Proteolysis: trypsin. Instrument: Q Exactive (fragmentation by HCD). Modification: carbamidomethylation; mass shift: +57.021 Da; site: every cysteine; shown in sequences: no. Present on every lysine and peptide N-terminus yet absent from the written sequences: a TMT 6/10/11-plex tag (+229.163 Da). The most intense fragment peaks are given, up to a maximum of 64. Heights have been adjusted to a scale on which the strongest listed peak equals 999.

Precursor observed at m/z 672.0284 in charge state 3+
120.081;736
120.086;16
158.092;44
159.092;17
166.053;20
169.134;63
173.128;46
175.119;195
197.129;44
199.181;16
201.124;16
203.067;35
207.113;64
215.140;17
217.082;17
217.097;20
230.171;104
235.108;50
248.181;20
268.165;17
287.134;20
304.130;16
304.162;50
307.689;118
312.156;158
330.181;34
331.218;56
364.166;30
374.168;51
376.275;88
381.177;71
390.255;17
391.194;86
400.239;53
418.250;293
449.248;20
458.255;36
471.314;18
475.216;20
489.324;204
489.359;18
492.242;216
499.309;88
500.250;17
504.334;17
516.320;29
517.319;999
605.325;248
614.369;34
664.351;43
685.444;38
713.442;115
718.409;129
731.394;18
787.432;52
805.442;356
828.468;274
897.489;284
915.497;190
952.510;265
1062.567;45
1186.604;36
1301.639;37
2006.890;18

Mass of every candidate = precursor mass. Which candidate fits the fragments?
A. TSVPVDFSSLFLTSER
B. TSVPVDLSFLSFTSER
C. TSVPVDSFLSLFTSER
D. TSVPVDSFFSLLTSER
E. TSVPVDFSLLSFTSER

(D)

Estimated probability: 99%
Fragment annotation: 175.12 y(1), 304.16 y(2), 391.19 y(3), 492.24 y(4), 605.33 y(5), 718.41 y(6), 805.44 y(7), 952.51 y(8), 1186.60 y(10), 1301.64 y(11), 331.22 b(1), 418.25 b(2), 517.32 b(3), 614.37 b(4), 713.44 b(5), 828.47 b(6), 915.50 b(7), 1062.57 b(8), 158.09 y(1)-NH3, 287.13 y(2)-NH3, 374.17 y(3)-NH3, 475.22 y(4)-NH3, 787.43 y(7)-H2O, 400.24 b(2)-H2O, 499.31 b(3)-H2O, 897.49 b(7)-H2O, 390.26 a(2), 489.32 a(3), 685.44 a(5), 169.13 internal VP-CO, 173.13 internal SL-CO, 197.13 internal VP, 201.12 internal SL, 203.07 internal DS, 207.11 internal SF-CO, 215.14 internal LT, 217.08 internal SE, 217.10 internal SF-H2O, 235.11 internal SF, 312.16 internal PVD, 120.08 imm F, 230.17 whole tag